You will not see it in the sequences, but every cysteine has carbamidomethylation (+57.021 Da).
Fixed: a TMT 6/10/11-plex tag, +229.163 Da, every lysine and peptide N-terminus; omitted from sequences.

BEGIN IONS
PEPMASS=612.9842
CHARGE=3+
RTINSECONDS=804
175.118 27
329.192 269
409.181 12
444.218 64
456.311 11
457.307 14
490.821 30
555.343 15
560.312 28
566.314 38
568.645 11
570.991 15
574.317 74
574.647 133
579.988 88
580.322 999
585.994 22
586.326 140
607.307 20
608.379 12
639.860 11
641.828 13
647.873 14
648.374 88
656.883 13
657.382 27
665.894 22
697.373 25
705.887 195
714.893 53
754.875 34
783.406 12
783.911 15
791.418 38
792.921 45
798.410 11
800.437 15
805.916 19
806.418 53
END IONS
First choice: ARPKS(ph)EADDGPR (99%)
PTMs: phosphorylation on S5; Monoisotopic mass: 1835.9297 Da; Mass error: +0.6 ppm; Bonds covered: 5 of 11; Source protein: Eukaryotic translation initiation factor 4B (eif4ba, A0A0R4IMF6); Location: 207-218; Neutral mass: 1835.931 Da; Residues whose order the peaks leave open: A1-R2, P3-K4, S5-D8, G10-P11
Fragment matches: 175.118 y1 +R; 329.192 y3 +GP; 444.218 y4 +D; 457.307 b2 +AR; 456.311 b4 2+ +PK; 754.875 b9 2+; 641.828 y10-H3PO4 2+; 490.821 b5-H3PO4 2+; 555.343 b6-H3PO4 2+; 648.374 b8-H3PO4 2+; 705.887 b9-H3PO4 2+; 580.322 prec-H3PO4 3+; 607.307 prec-NH3 3+

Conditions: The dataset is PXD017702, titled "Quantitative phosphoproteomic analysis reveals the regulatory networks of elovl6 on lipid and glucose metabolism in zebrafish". The sample was sourced from Danio rerio. Sample conditions: material: liver; extract: IMAC phosphopeptide enrichment; tmt mix: wild type and elovl6 knockout livers. For digestion, trypsin was used. MS instrument: Q Exactive Plus | fragmentation: HCD.